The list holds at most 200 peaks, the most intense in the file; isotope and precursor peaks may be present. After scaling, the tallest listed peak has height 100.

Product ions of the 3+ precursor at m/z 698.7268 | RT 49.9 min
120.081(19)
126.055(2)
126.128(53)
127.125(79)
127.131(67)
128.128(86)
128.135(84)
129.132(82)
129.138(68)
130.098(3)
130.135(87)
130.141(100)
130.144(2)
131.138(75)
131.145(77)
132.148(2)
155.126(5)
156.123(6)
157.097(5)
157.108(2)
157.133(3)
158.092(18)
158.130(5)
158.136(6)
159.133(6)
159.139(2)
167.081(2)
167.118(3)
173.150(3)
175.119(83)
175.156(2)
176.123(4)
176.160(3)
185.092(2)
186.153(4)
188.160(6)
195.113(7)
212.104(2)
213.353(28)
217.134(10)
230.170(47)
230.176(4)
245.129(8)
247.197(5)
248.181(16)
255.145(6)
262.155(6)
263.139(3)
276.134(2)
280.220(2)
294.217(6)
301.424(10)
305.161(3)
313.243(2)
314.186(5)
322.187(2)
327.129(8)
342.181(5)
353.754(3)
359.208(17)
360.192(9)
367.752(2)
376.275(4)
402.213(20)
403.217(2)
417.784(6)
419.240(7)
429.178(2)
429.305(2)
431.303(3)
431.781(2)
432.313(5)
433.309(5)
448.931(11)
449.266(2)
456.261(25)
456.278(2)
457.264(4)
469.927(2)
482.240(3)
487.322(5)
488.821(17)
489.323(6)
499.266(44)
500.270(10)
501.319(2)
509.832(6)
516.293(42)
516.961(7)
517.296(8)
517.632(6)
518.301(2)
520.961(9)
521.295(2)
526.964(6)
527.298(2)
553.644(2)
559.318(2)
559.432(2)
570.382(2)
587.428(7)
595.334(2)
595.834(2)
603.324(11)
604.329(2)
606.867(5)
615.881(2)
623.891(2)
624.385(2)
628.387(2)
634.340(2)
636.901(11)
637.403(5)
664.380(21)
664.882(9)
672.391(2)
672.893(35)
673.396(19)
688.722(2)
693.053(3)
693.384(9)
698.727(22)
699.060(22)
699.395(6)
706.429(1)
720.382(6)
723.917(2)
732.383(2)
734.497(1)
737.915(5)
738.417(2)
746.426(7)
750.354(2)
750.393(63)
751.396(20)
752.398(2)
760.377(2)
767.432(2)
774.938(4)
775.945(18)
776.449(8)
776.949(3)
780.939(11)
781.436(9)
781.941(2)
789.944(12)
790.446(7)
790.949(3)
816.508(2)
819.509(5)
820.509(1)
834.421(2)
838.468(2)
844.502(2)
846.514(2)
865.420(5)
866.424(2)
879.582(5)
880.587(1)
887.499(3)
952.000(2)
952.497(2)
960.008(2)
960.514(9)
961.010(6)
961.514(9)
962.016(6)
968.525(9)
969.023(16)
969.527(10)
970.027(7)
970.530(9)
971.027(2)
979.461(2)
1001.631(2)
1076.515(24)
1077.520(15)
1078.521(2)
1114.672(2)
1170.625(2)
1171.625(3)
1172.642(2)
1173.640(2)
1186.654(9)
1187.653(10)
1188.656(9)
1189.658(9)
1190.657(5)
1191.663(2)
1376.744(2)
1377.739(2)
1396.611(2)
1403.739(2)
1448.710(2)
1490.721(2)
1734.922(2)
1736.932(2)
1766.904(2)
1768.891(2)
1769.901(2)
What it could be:
1. (tmt)-K(tmt)FQRPNDFSPPFR 0.99
Calculated monoisotopic mass: 2093.1576 Da
Error: +0.5 ppm
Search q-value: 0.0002
Protein's organism: Mus musculus
Measured neutral mass: 2093.159 Da
Residues whose order the peaks leave open: none
Matched peaks: 175.119 -> y1; 322.187 -> y2; 419.240 -> y3; 516.293 -> y4; 603.324 -> y5; 750.393 -> y6; 865.420 -> y7; 979.461 -> y8; 1076.515 -> y9; 587.428 -> b1; 294.217 -> b1 2+; 734.497 -> b2; 367.752 -> b2 2+; 431.781 -> b3 2+; 509.832 -> b4 2+; 672.893 -> b7 2+; 746.426 -> b8 2+; 789.944 -> b9 2+; 838.468 -> b10 2+; 157.108 -> y1-H2O; 158.092 -> y1-NH3; 305.161 -> y2-NH3; 402.213 -> y3-NH3; 499.266 -> y4-NH3; 732.383 -> y6-H2O; 1490.721 -> y12-NH3; 1001.631 -> b4-NH3; 501.319 -> b4-NH3 2+; 606.867 -> b6-NH3 2+; 664.380 -> b7-NH3 2+; 737.915 -> b8-NH3 2+; 780.939 -> b9-H2O 2+; 559.432 -> a1; 693.053 -> parent-NH3 3+; 698.727 -> parent 3+; 157.097 -> SP-CO internal; 167.081 -> SP-H2O internal; 167.118 -> PP-CO internal; 185.092 -> SP internal; 195.113 -> PP internal; 212.104 -> PN internal; 217.134 -> PF-CO internal; 245.129 -> PF internal; 276.134 -> FQ internal; 327.129 -> PND internal; 342.181 -> PPF internal; 120.081 -> immonium F; 230.170 -> cleaved tag; 126.128 -> reporter ion; 127.125 -> reporter ion; 127.131 -> reporter ion; 128.128 -> reporter ion; 128.135 -> reporter ion; 129.132 -> reporter ion; 129.138 -> reporter ion; 130.135 -> reporter ion; 130.141 -> reporter ion; 130.144 -> reporter ion; 131.138 -> reporter ion; 131.145 -> reporter ion; 132.148 -> reporter ion iso1; 176.123 -> y1 iso1; 403.217 -> y3-NH3 iso1; 500.270 -> y4-NH3 iso1; 517.296 -> y4 iso1; 518.301 -> y4 iso2; 604.329 -> y5 iso1; 664.882 -> b7-NH3 2+ iso1; 673.396 -> b7 2+ iso1; 699.060 -> parent 3+ iso1; 699.395 -> parent 3+ iso2; 738.417 -> b8-NH3 2+ iso1; 751.396 -> y6 iso1; 752.398 -> y6 iso2; 781.436 -> b9-H2O 2+ iso1; 781.941 -> b9-H2O 2+ iso2; 790.446 -> b9 2+ iso1; 790.949 -> b9 2+ iso2; 866.424 -> y7 iso1; 1077.520 -> y9 iso1; 1078.521 -> y9 iso2

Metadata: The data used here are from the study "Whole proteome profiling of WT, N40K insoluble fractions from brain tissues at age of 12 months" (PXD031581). Sampled organism(s): Mus musculus. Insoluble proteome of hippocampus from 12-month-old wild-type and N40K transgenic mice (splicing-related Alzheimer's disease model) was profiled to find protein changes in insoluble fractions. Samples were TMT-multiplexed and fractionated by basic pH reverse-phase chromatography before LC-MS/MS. Conditions of this sample: run type: fraction series; material: hippocampus; time: 12 months of age; extract: RIPA-insoluble fraction (8 M urea, 2% SDS); tmt mix: wild type and N40K transgenic; fraction: 30. Proteolytic enzyme: trypsin. The spectra come from Q Exactive HF, and fragmentation was by HCD.